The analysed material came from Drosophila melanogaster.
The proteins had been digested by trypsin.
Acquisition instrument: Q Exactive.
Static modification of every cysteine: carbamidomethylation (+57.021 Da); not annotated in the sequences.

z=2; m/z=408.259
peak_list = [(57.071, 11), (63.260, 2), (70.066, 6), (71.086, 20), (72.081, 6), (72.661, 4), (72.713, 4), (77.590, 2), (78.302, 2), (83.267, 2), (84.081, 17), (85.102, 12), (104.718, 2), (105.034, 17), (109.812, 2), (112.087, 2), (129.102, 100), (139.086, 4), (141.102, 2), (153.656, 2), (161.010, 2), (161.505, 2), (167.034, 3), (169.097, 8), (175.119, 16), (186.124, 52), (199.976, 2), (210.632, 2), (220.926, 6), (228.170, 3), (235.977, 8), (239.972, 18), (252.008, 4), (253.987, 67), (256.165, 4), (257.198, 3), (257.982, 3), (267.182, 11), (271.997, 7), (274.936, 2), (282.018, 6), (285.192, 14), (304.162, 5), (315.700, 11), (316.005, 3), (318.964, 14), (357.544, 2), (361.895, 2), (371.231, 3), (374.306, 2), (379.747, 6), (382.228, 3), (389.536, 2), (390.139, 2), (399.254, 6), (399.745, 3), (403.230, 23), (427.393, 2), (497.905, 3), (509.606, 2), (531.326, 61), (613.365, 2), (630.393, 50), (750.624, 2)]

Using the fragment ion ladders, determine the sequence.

Given a precursor m/z of 408.259 and a charge of 2+, the neutral mass equals 814.503 Da.

Here is the y series, read from the C-terminus and starting from water plus a proton (19.018):
y1 175.119: +156.101 = R
y2 304.162: +129.043 = E
y3 403.230: +99.068 = V
y4 531.326: +128.096 = K
y5 630.393: +99.067 = V
Taking the last y ion from MH+ leaves 185.12 = perhaps G + K (order unknown)

b ions read from the N-terminal end; the starting point is a proton (1.007):
b2 186.124: +185.117 = perhaps G + K (order unknown)
b3 285.192: +99.068 = V

So far the sequence reads {185.117}VKVER, with masses in place of the unread parts.

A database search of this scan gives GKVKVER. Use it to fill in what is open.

185.117 = GK (calculated 185.116)
Peptide mass: 814.502 Da (calculated).

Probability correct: 99%
Matched peaks: {"y1": 175.119, "y2": 304.162, "y3": 403.230, "y4": 531.326, "y5": 630.393, "y5++": 315.700, "y6++": 379.747, "b2": 186.124, "b3": 285.192, "y5-NH3": 613.365, "y6-NH3++": 371.231, "b2-NH3": 169.097, "b3-H2O": 267.182, "a3": 257.198, "parent-H2O++": 399.254, "parent-NH3++": 399.745, "int. KV": 228.170, "imm. V": 72.081, "imm. K-NH3": 84.081, "imm. R-NH3": 112.087}